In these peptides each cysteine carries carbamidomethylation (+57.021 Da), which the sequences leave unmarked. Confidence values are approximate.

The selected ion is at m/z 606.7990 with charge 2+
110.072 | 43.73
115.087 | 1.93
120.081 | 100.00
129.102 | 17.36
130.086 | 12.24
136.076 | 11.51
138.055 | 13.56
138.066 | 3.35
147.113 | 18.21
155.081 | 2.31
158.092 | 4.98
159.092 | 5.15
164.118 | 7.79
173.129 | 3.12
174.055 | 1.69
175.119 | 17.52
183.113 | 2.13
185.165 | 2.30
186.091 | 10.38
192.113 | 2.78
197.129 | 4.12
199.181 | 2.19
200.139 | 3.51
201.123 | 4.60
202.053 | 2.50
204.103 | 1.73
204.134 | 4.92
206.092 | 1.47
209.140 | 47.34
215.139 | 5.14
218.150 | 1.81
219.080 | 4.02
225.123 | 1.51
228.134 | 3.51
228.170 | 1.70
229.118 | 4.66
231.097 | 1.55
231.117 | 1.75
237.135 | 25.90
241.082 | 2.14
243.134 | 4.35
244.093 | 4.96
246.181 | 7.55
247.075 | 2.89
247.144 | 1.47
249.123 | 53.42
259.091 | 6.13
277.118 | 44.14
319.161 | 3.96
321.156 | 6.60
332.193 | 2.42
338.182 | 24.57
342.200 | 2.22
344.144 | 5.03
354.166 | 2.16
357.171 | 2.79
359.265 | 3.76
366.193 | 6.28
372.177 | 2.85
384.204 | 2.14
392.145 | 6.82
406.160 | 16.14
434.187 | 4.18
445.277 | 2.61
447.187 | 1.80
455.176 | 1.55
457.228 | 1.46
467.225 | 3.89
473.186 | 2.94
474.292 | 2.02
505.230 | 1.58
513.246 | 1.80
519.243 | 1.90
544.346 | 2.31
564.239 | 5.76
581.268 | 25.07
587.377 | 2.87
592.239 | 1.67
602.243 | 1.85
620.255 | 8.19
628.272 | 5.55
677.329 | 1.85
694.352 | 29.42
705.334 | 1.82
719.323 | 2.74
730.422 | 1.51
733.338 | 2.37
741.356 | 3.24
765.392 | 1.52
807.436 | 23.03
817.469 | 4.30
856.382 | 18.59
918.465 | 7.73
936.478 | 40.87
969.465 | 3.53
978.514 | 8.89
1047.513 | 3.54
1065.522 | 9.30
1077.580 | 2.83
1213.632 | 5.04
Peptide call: FEELINEYR
Chance of being right: 0.99
Competing matches: none close
Molecular formula: C55H81N13O18
Calculated monoisotopic mass: 1211.5823 Da
Intensity explained: 54%
Bonds covered: 8 of 8
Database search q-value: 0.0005
Neutral mass: 1211.583 Da
Order taken from the database: none
Interpreted peaks: y1 at 175.119; y2 at 338.182; y3 at 467.225; y4 at 581.268; y5 at 694.352; y6 at 807.436; y7 at 936.478; y8 at 1065.522; b2 at 277.118; b3 at 406.160; b4 at 519.243; y1-17 at 158.092; y2-17 at 321.156; y4-17 at 564.239; y5-17 at 677.329; y7-18 at 918.465; y8-18 at 1047.513; a2 at 249.123; internal IN-28 at 200.139; internal EL-28 at 215.139; internal EL-18 at 225.123; internal IN at 228.134; internal EE-28 at 231.097; internal EE-18 at 241.082; internal EL at 243.134; internal NE at 244.093; internal EE at 259.091; internal EEL-18 at 354.166; internal EEL at 372.177; Imm-F at 120.081; Imm-Y at 136.076

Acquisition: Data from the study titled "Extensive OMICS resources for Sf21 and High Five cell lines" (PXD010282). The study's record names Spodoptera frugiperda and Trichoplusia ni. Protease for the digest: trypsin. The software merged each recognised isotope cluster into one peak at charge 1.